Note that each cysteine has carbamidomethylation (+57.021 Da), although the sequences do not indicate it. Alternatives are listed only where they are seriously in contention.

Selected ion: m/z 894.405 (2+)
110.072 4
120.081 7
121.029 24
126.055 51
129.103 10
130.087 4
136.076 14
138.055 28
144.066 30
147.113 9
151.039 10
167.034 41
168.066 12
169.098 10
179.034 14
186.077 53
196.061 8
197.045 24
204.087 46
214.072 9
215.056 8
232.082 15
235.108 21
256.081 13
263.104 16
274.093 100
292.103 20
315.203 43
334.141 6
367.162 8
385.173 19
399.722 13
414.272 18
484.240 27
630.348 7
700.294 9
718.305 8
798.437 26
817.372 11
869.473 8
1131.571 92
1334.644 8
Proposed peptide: DFAPAS(+656.23)EVPAK
Assignment confidence: strong, 90%
Formula: C76H118N14O35
Monoisotopic mass: 1786.7884 Da
Explained intensity: 73%
Bonds covered: 6 of 10
Measured neutral mass: 1786.795 Da
Explained peaks:
110.072 4 ?
120.081 7 imm F
121.029 24 ?
126.055 51 ?
129.103 10 y1-H2O+
130.087 4 y1-NH3+
136.076 14 ?
138.055 28 ox HexNAc fragment
144.066 30 ox HexNAc fragment
147.113 9 y1+
151.039 10 ?
167.034 41 ?
168.066 12 ox HexNAc-2H2O
169.098 10 internal AP
179.034 14 ?
186.077 53 ox HexNAc-H2O
196.061 8 ?
197.045 24 ?
204.087 46 ox HexNAc
214.072 9 ?
215.056 8 ?
232.082 15 ?
235.108 21 a2+
256.081 13 ?
263.104 16 b2+
274.093 100 ox NeuAc-H2O
292.103 20 ox NeuAc
315.203 43 y3+
334.141 6 b3+
367.162 8 ?
385.173 19 internal PASE
399.722 13 y8++
414.272 18 y4+
484.240 27 internal PASEV
630.348 7 y6+
700.294 9 b7-H2O+
718.305 8 b7+
798.437 26 y8+
817.372 11 b8+
869.473 8 y9+
1131.571 92 Y0+
1334.644 8 Y1+

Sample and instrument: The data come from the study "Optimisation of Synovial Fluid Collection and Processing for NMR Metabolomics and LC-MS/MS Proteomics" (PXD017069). The biological material was derived from Equus caballus. Methodological study optimising the collection and processing of equine synovial fluid for NMR metabolomics and LC-MS/MS proteomics. The proteomics part tests reproducibility of native synovial fluid digestion versus ProteoMiner bead enrichment, on-bead digestion, and the addition of a Lys-C pre-digestion step before trypsin, with replicate digests. Sample conditions: material: synovial fluid; digestion: Lys-C then trypsin. The protease here was trypsin. Tandem mass spectra were obtained on Q Exactive.